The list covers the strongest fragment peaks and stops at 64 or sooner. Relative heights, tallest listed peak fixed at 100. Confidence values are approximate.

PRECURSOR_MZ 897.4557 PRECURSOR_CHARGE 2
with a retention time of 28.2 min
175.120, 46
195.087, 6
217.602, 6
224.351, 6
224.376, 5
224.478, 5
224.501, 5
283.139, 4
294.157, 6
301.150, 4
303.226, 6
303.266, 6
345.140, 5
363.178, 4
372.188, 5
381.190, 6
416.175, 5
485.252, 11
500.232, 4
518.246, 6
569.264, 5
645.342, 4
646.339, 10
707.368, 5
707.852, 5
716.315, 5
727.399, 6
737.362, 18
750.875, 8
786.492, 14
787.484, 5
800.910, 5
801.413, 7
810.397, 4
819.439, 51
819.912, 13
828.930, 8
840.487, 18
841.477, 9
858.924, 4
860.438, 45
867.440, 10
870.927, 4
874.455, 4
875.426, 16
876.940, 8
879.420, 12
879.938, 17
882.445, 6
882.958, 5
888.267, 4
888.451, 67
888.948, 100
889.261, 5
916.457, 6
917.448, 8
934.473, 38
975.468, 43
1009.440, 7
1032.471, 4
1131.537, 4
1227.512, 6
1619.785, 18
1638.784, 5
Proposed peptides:
1. HGVSHKVDDSSGSIGRR | 99%
Modified residues: none | Formula: C72H120N28O26 | Precursor mass error: +2.2 ppm | Cleavages seen: 9 of 16 | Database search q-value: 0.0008 | Source protein: Glycine--tRNA ligase (GARS1, P41250) | Residues: 641-657 | Organism: Homo sapiens | Precursor neutral mass: 1792.897 Da | Order not shown by the fragments: V7-D8, S10-R16
Peak labels: y1 = 175.120, b2 = 195.087, b3 = 294.157, b4-H2O = 363.178, b4 = 381.190, b5-H2O = 500.232, b5 = 518.246, b6 = 646.339, y13++ = 707.368, b7-H2O = 727.399, y14++ = 750.875, b16++ = 810.397, y8 = 819.439, y16-H2O++ = 819.912, y16++ = 828.930, b8 = 860.438, precursor-H2O++ = 888.451, precursor-NH3++ = 888.948, y9-H2O = 916.457, y9-NH3 = 917.448, y9 = 934.473, b9 = 975.468, y10-NH3 = 1032.471, b11-H2O = 1131.537, b16 = 1619.785

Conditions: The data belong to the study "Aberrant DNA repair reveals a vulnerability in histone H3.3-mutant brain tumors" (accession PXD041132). Sample from Homo sapiens. The sample: strain: U2OS; material: cells (histone gel bands from total extract). Peptides were generated by digestion with trypsin. Tandem mass spectra were obtained on Q Exactive HF by means of HCD fragmentation.